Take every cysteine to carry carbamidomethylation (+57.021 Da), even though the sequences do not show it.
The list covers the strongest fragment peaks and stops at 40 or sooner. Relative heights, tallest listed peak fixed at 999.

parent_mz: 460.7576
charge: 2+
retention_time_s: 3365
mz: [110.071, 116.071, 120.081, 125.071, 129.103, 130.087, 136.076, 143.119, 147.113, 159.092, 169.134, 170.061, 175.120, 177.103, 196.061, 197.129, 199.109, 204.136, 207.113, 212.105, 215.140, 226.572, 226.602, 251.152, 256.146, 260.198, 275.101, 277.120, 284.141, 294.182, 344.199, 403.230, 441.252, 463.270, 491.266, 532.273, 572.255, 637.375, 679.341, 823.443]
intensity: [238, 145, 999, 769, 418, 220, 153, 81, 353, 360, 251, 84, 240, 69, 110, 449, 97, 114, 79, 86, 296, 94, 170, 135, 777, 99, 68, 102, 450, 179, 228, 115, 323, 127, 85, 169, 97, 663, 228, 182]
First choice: PWPVFFK
Est. probability: 99%
Molecular formula: C50H65N9O8; Calculated mass: 919.4956 Da; Precursor error: +5.5 ppm; Matched intensity: 58%; Bond coverage: 4 of 6; Observed mass: 919.501 Da; Specificity: one end was not made by the enzyme; Stretches of unproven order: P1-W2, P3-V4
Marked peaks:
120.08 imm F
129.10 y1-H2O
130.09 y1-NH3
147.11 y1
159.09 imm W
169.13 int(PV-CO)
197.13 int(PV)
256.15 a2
284.14 b2
294.18 y2
344.20 int(PVF)
441.25 y3
491.27 int(PVFF)
637.38 y5

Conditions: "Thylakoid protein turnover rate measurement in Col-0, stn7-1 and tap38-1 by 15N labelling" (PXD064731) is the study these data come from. The biological material was derived from Arabidopsis thaliana. Recorded for this sample: strain: Col-0; genotype: wild type; treatment: 15N metabolic labelling. Digestion protease: trypsin. The instrument in this experiment was Orbitrap Exploris 240; ions were fragmented by HCD.